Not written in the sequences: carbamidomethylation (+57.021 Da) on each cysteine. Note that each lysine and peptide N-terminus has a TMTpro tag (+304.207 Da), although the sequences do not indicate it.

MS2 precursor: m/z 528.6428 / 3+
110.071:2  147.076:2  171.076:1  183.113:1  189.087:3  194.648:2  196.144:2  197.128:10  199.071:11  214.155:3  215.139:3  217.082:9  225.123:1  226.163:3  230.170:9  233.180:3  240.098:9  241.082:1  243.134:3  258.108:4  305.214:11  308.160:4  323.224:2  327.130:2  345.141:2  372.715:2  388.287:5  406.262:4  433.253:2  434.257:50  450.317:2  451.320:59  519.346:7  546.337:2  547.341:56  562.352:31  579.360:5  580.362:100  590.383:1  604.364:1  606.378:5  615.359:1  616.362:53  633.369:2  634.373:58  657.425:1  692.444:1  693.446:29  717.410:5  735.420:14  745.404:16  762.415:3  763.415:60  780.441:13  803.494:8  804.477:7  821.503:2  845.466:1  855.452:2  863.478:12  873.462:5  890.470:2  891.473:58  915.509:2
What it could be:
1. ELSEQIEK - very high
Modified residues: only the fixed ones
Error: +0.1 ppm
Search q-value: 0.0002
From protein: Ezrin (Ezr, P31977)
Residues: 364-371
Protein's organism: Rattus norvegicus
Fragment annotation: [(580.362, "y2"), (763.415, "b4"), (451.320, "y1"), (634.373, "b3"), (891.473, "b5"), (547.341, "b2"), (616.362, "b3-H2O"), (434.257, "b1"), (562.352, "y2-H2O"), (693.446, "y3"), (745.404, "b4-H2O"), (735.420, "a4"), (863.478, "a5"), (199.071, "SE-H2O internal"), (305.214, "cleaved tag"), (240.098, "EQ-H2O internal"), (217.082, "SE internal"), (803.494, "y4-H2O"), (519.346, "a2"), (804.477, "y4-NH3"), (606.378, "a3"), (873.462, "b5-H2O"), (406.262, "a1"), (258.108, "EQ internal"), (189.087, "SE-CO internal"), (215.139, "IE-CO internal"), (226.163, "y1^2"), (243.134, "IE internal"), (327.130, "SEQ-H2O internal"), (821.503, "y4"), (345.141, "SEQ internal"), (225.123, "IE-H2O internal")]

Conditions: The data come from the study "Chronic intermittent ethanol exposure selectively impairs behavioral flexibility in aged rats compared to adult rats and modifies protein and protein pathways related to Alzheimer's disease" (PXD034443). The biological source of the sample is Rattus norvegicus. Digest: trypsin. Spectrometer: Q Exactive HF.